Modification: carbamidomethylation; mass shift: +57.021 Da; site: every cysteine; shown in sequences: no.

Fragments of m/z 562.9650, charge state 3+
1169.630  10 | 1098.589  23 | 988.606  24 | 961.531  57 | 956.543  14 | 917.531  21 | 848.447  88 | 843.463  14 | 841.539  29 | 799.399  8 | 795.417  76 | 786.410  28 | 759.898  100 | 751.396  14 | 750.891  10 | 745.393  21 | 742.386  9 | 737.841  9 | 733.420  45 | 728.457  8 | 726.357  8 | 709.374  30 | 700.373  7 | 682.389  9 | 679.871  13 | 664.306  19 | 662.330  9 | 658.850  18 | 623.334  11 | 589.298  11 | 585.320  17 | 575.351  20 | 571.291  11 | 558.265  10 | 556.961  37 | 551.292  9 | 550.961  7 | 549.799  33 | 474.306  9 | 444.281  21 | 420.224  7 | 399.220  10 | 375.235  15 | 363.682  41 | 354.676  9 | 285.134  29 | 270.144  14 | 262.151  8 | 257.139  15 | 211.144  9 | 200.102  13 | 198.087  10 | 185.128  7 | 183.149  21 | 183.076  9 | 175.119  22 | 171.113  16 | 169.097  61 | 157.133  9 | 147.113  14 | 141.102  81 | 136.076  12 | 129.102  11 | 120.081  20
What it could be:
* PATTFAHLDGTTVLSR 99%
Chemical formula: C74H119N21O24
Calculated mass: 1685.8737 Da
Precursor error: -0.3 ppm
Cleavages seen: 14 of 15
From protein: ATP synthase subunit beta (atpD, P26527)
Location: 329-344
Species: Synechocystis sp.
Annotation: 759.90 = y(14)²⁺, 848.45 = y(8), 141.10 = a(2), 795.42 = y(15)²⁺, 169.10 = b(2), 961.53 = y(9), 733.42 = y(7), 363.68 = b(7)²⁺, 556.96 = parent-H2O³⁺, 549.80 = y(10)²⁺, 709.37 = y(13)²⁺, 786.41 = y(15)-H2O²⁺, 1098.59 = y(10), 175.12 = y(1), 120.08 = imm F, 575.35 = y(5), 658.85 = y(12)²⁺, 585.32 = y(11)²⁺, 375.24 = y(3), 270.14 = b(3), 751.40 = y(14)-H2O²⁺ isotope, 589.30 = b(6), 571.29 = b(6)-H2O, 750.89 = y(14)-H2O²⁺, 1169.63 = y(11), 354.68 = b(7)-H2O²⁺, 474.31 = y(4), 726.36 = b(7), 262.15 = y(2), 700.37 = y(13)-H2O²⁺, 420.22 = b(8)²⁺

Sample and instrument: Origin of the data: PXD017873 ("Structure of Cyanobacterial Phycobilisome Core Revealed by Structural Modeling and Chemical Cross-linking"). The sample analysed here came from Synechocystis sp. PCC 6803 substr. GT-S. The sample: treatment: BS3 chemical cross-linking. The proteins had been digested by trypsin. The instrument in this experiment was Q Exactive HF.